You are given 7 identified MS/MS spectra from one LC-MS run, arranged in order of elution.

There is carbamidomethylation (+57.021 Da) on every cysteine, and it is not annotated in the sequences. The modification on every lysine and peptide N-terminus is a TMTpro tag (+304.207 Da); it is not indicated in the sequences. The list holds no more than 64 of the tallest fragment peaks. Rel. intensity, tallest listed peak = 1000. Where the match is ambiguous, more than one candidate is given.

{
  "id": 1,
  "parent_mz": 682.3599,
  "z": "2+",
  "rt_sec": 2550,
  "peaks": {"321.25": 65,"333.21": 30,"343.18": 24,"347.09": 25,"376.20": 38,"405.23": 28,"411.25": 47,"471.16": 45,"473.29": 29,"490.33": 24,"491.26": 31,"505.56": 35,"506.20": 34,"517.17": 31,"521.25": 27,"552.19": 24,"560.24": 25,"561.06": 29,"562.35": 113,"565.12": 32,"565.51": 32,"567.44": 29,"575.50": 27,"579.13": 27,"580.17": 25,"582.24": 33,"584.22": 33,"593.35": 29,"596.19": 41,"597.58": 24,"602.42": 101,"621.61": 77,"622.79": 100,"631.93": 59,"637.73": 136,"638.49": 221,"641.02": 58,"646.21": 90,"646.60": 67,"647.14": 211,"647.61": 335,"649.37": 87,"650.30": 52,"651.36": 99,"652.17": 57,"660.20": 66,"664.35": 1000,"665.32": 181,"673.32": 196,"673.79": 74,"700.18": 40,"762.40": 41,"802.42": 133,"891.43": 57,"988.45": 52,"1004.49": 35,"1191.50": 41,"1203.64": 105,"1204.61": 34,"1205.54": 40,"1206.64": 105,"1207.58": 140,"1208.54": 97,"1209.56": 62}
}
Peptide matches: {"AADAEEIQGR": "good"}
Assignments:
- y4, 473.29
- y5, 602.42
- y7, 802.42
- y9, 988.45
- b1, 376.20
- b3, 562.35
- b5, 762.40
- b6, 891.43
- b7, 1004.49
- y3-NH3, 343.18
- precursor-H2O^2, 673.32

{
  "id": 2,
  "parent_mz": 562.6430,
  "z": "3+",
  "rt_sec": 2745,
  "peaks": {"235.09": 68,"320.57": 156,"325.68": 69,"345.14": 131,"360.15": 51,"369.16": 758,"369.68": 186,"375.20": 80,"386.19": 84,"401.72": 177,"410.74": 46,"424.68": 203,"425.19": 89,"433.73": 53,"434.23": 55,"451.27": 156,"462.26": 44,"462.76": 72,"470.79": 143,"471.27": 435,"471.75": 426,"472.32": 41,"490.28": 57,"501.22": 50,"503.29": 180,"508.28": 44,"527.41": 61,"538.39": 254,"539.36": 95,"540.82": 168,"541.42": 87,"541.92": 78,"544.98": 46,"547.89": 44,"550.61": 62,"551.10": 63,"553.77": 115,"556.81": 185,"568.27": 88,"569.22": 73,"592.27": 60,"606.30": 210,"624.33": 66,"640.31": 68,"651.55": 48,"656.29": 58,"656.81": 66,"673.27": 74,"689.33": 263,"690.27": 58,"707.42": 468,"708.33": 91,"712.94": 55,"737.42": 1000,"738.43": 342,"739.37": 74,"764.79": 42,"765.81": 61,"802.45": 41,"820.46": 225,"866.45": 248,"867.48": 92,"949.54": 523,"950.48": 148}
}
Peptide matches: {"ATETIEPHQLSR": "firm"}
Assignments:
- y3, 375.20
- y4, 503.29
- y5, 640.31
- y6, 737.42
- y6^2, 369.16
- y7, 866.45
- y7^2, 433.73
- y8^2, 490.28
- y9^2, 540.82
- b3, 606.30
- b4, 707.42
- b5, 820.46
- b6, 949.54
- b8^2, 592.27
- b10^2, 712.94
- y7-H2O^2, 424.68
- b4-H2O, 689.33
- b5-H2O, 802.45
- precursor-H2O^3, 556.81
- b4-H2O M+1, 690.27
- b4 M+1, 708.33
- y6 M+1, 738.43
- y7 M+1, 867.48
- b6 M+1, 950.48

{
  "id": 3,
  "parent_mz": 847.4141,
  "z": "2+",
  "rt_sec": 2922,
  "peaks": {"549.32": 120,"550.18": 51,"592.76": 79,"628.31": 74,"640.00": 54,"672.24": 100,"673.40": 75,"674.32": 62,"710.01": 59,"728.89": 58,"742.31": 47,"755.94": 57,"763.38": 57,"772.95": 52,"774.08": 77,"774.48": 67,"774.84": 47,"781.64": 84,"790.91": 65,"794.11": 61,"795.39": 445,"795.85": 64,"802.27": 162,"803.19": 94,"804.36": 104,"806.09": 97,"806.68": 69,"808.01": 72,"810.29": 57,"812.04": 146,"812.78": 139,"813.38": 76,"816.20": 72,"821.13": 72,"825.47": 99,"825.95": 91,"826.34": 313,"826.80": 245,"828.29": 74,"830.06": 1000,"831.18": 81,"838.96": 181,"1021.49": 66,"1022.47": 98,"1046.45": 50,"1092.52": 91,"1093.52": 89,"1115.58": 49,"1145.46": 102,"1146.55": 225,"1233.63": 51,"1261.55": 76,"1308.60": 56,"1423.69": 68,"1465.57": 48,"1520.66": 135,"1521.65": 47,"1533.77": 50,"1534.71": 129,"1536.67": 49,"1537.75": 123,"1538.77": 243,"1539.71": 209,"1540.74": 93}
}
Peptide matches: {"EDTIEEASAGPDR": "good"}
Assignments:
- y8, 802.27
- y11, 1145.46
- b2, 549.32
- b4, 763.38
- b6, 1021.49
- b7, 1092.52
- b2 M+1, 550.18
- y8 M+1, 803.19

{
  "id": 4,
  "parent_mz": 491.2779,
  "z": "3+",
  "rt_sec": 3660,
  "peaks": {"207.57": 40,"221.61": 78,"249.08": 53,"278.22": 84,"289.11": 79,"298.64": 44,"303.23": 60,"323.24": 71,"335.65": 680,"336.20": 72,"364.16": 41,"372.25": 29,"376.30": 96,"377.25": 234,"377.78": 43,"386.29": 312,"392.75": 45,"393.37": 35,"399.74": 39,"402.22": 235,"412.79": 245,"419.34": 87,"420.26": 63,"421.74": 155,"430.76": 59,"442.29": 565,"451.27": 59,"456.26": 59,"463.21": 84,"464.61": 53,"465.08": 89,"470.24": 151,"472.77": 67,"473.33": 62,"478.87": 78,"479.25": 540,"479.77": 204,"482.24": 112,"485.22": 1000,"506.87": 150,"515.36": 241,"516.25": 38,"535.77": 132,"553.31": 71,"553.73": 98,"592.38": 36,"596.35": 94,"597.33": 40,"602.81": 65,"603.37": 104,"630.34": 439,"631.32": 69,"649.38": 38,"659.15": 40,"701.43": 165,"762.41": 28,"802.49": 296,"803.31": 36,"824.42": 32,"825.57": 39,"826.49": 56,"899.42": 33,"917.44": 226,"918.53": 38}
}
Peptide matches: {"HIDTADLLNR": "firm"}
Assignments:
- y2, 289.11
- y3, 402.22
- y4, 515.36
- y5, 630.34
- y6, 701.43
- y7, 802.49
- y8, 917.44
- b1, 442.29
- b1^2, 221.61
- b2^2, 278.22
- b3^2, 335.65
- b4^2, 386.29
- b5^2, 421.74
- b6^2, 479.25
- b7^2, 535.77
- b8^2, 592.38
- b9^2, 649.38
- y8-H2O, 899.42
- y9-H2O^2, 506.87
- b5-H2O^2, 412.79
- b6-H2O^2, 470.24
- precursor-H2O^3, 485.22
- y4 M+1, 516.25
- y5 M+1, 631.32
- y7 M+1, 803.31
- y8 M+1, 918.53

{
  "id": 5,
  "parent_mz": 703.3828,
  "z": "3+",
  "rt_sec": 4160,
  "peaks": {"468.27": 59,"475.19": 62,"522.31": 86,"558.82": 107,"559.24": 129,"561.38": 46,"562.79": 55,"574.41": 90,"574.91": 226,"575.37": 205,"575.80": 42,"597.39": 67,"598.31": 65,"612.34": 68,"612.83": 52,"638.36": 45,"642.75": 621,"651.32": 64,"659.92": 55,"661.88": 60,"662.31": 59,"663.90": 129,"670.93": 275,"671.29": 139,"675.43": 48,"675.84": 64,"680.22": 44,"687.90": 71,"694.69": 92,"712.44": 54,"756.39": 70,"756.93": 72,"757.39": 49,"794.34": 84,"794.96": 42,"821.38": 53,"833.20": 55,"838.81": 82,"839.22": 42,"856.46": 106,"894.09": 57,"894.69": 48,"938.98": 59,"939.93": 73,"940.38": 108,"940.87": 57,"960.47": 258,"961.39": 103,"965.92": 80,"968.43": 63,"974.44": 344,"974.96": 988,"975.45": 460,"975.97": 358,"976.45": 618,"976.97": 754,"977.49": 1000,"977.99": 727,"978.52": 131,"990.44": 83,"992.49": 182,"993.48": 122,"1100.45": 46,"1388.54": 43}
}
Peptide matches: {"YETFDRPIMEAK": "firm"}
Assignments:
- y2, 522.31
- y3, 651.32
- y6, 992.49
- y7^2, 574.91
- y10^2, 756.39
- b1, 468.27
- b2, 597.39
- b5, 960.47
- b6^2, 559.24
- b8^2, 663.90
- b10^2, 794.34
- b5 M+1, 961.39
- y6 M+1, 993.48

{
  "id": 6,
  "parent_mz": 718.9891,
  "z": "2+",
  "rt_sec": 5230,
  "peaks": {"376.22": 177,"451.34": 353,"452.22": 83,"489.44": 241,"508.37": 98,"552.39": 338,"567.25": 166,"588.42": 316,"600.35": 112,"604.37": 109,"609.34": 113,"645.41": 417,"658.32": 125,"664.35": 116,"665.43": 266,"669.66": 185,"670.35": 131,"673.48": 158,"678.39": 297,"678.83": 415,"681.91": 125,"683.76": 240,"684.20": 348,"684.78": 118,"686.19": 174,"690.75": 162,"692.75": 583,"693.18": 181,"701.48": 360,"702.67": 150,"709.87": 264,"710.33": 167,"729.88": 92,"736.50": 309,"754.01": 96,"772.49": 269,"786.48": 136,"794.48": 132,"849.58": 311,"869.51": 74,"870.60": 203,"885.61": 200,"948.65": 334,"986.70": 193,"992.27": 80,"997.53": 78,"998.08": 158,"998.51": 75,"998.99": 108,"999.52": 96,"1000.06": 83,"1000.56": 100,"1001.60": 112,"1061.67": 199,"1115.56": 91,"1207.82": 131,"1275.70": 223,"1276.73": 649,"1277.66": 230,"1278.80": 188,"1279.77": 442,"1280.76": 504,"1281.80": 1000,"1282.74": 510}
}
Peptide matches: {"AIVLALTK": "firm"}
Assignments:
- y1, 451.34
- y2, 552.39
- y3, 665.43
- y4, 736.50
- y5, 849.58
- y6, 948.65
- y7, 1061.67
- b1, 376.22
- b2, 489.44
- b3, 588.42
- b4, 701.48
- b5, 772.49
- b6, 885.61
- b7, 986.70
- a4, 673.48
- precursor-H2O^2, 709.87
- y1 M+1, 452.22
- b4 M+1, 702.67

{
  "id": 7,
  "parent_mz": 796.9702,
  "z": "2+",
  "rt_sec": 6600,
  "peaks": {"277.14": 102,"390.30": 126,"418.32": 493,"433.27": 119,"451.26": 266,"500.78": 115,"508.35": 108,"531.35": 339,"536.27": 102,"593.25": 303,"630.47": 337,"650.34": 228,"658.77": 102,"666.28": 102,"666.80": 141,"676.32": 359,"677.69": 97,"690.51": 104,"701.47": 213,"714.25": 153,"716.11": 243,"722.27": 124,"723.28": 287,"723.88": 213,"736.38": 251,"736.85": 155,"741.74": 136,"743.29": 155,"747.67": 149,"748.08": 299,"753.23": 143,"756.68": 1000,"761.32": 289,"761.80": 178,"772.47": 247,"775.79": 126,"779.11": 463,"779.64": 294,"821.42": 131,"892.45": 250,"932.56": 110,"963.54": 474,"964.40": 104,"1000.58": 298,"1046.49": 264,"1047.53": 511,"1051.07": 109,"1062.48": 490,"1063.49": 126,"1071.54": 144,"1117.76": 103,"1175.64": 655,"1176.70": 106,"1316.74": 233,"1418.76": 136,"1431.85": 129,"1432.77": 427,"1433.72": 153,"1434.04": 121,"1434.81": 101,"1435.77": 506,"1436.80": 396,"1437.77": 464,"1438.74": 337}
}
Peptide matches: {"LLVAAVEAFAER": "firm"}
Assignments:
- y5, 593.25
- y6, 722.27
- y7, 821.42
- y8, 892.45
- y9, 963.54
- y10, 1062.48
- y11, 1175.64
- b1, 418.32
- b2, 531.35
- b3, 630.47
- b4, 701.47
- b5, 772.47
- b7, 1000.58
- b8, 1071.54
- b11, 1418.76
- a1, 390.30
- y9 M+1, 964.40
- y10 M+1, 1063.49
- y11 M+1, 1176.70

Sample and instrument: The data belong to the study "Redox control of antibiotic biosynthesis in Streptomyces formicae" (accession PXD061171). This one is from Streptomyces formicae. The sample: material: whole-cell biomass; medium: SFM agar; time: 5 days growth. The proteins underwent trypsin digestion. The instrument in this experiment was Orbitrap Eclipse; ions were fragmented by CID. The fragment scans are low resolution (about ±0.5 m/z).